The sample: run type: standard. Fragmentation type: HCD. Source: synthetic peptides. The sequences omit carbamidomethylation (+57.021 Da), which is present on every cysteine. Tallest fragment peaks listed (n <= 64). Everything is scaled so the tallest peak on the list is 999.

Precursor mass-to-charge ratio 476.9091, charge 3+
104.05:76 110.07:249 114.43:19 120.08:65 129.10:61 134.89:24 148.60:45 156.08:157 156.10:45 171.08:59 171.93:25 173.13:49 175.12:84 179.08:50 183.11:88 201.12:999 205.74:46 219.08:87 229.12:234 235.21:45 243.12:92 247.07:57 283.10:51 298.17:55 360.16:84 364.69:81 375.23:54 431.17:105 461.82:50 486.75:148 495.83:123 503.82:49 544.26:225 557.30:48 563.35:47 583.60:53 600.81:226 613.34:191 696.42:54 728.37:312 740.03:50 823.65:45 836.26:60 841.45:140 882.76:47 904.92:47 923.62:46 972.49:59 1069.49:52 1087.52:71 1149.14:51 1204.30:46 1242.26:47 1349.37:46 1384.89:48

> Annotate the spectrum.
175.12 [y1]; 375.23 [y3]; 613.34 [y5]; 728.37 [y6]; 364.69 [y6++]; 841.45 [y7]; 972.49 [y8]; 486.75 [y8++]; 1087.52 [y9]; 544.26 [y9++]; 600.81 [y10++]; 229.12 [b2]; 298.17 [y5-H2O++]; 201.12 [a2]; 219.08 [DM-CO internal]; 247.07 [DM internal]; 360.16 [LDM internal]; 104.05 [Imm-M]; 110.07 [Imm-H]

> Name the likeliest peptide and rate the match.
DLLDMIDHTSIR (very high)